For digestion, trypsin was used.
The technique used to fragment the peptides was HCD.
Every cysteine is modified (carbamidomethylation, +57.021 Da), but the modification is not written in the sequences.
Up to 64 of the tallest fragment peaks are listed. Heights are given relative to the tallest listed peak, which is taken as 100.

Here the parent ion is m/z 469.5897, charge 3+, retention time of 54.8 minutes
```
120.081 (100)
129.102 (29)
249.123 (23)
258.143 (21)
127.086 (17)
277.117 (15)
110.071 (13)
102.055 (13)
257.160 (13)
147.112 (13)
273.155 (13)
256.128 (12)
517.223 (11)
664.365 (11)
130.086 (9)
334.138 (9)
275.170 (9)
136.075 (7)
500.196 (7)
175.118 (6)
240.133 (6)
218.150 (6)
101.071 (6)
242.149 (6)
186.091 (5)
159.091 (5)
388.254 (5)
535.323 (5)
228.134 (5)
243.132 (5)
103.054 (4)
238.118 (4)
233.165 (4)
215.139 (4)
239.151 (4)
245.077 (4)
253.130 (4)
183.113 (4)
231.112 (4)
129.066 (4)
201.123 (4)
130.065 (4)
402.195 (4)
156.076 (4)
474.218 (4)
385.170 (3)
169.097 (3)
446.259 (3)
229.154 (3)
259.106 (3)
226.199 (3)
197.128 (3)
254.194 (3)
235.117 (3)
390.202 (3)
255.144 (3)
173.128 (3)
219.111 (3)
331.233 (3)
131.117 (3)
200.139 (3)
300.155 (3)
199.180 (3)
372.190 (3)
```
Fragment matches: 147.112 [y1], 275.170 [y2], 388.254 [y3], 535.323 [y4], 664.365 [y5], 273.155 [b2], 402.195 [b3], 517.223 [b4], 129.102 [y1-H2O], 130.086 [y1-NH3], 257.160 [y2-H2O], 258.143 [y2-NH3], 255.144 [b2-H2O], 256.128 [b2-NH3], 385.170 [b3-NH3], 500.196 [b4-NH3], 215.139 [IE-CO internal], 242.149 [IQ internal], 243.132 [IE internal], 245.077 [ED internal], 249.123 [EF-CO internal], 259.106 [EF-H2O internal], 277.117 [EF internal], 372.190 [IEF-H2O internal], 390.202 [IEF internal], 101.071 [Q immonium], 102.055 [E immonium], 120.081 [F immonium]
Possible sequences:
1. TK[Carbamyl]EDIIEFIQK (85%)
2. anything else (15%)
Modifications: carbamylation on K2
Chemical formula: C63H103N15O21
Intensity explained: 68%
Bonds covered: 8 of 10